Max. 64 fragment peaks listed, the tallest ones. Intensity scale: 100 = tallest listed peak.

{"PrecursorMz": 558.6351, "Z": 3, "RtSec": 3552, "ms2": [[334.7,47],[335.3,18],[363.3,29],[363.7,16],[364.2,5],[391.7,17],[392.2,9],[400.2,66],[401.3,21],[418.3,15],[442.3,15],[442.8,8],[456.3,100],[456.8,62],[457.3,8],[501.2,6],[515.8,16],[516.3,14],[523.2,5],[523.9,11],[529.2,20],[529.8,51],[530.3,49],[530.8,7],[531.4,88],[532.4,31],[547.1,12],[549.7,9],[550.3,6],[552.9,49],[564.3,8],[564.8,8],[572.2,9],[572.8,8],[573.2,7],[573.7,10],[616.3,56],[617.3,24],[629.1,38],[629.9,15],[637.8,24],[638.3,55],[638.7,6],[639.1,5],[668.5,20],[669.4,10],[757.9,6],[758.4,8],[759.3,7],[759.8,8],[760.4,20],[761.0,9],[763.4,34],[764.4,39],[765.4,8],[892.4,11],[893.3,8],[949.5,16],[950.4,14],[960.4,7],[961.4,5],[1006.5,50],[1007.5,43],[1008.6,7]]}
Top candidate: [TMTpro]-ILHGGEFSEPAGR (confidence 0.99)
Monoisotopic mass: 1672.8858 Da | Precursor error: -1.4 ppm | Bonds covered: 9 of 12 | From protein: allantoinase (KY5_6613, A0A291QIU8) | Species: Streptomyces formicae | Precursor neutral mass: 1672.883 Da | Order not shown by the fragments: P10-R13
Marked peaks: b3^2 334.7, b4^2 363.3, b5^2 391.7, y4 400.2, y4 iso1 401.3, b1 418.3, b6^2 456.3, y5 529.2, b7^2 529.8, b2 531.4, b2 iso1 532.4, precursor-H2O^3 552.9, b8-H2O^2 564.3, y11^2 572.2, b8^2 573.7, y6 616.3, y6 iso1 617.3, y12^2 629.1, b9^2 638.3, b3 668.5, b3 iso1 669.4, y7 763.4, y8 892.4, y8 iso1 893.3, y9 949.5, y10 1006.5

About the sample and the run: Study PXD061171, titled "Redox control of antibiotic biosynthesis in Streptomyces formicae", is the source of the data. Sample organism: Streptomyces formicae. Experimental condition: material: whole-cell biomass; medium: SFM agar; time: 5 days growth. The protease here was trypsin. Spectra from Orbitrap Eclipse, fragmentation method CID. Low-resolution MS/MS; allow 0.5 m/z on fragment masses.